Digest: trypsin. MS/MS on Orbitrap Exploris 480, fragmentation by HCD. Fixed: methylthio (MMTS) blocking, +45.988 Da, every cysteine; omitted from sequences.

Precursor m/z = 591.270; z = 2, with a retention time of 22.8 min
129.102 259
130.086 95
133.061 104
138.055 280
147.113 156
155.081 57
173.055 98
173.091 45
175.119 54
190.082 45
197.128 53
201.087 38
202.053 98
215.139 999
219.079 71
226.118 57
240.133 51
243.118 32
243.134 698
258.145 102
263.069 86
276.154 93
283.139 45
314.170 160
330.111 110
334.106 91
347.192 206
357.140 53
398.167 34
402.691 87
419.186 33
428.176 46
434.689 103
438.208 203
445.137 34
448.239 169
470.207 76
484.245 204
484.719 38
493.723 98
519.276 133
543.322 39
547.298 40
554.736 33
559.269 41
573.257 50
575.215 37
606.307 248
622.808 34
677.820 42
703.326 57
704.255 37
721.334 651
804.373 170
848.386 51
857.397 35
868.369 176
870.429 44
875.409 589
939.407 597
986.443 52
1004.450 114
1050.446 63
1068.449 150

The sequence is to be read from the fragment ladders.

Neutral mass 1180.525 Da (precursor m/z 591.270, 2+).

The y ladder begins at 19.018 (water plus a proton) and is read from the C-terminus:
y1 147.113: +128.095 = K
y2 276.154: +129.041 = E
y3 347.192: +71.038 = A
y4 448.239: +101.047 = T
y5 519.276: +71.037 = A
y6 606.307: +87.031 = S
y7 721.334: +115.027 = D
y8 868.369: +147.035 = M(+15.99)
y9 939.407: +71.038 = A
y10 1068.449: +129.042 = E
The gap from the last y ion to the whole peptide (MH+) is 113.08, which corresponds to L/I

We read the b series from the N-terminus, starting from a proton (1.007):
b2 243.134: +242.127 = perhaps E + L/I, or K + N (order unknown)
b3 314.170: +71.036 = A

The matched peptide is LEAM[+15.9949]DSATAEK, calculated mass 1180.528 Da. The steps do not tell L from I, so the letters chosen there are not shown by the ladders.

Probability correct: 0.99
Assignments:
129.10	y1-H2O
130.09	y1-NH3
147.11	y1
155.08	int. AT-H2O
173.09	int. AT
201.09	int. EA
215.14	a2
219.08	int. AM[+15.9949]
243.13	b2
258.15	y2-H2O
263.07	int. M[+15.9949]D
276.15	y2
314.17	b3
334.11	int. AM[+15.9949]D
347.19	y3
402.69	y8-CH4SO^2
434.69	y8^2
438.21	y9-CH4SO^2
448.24	y4
470.21	y9^2
519.28	y5
559.27	parent-CH4SO^2
606.31	y6
703.33	y7-H2O
721.33	y7
804.37	y8-CH4SO
868.37	y8
875.41	y9-CH4SO
939.41	y9
1004.45	y10-CH4SO
1050.45	y10-H2O
1068.45	y10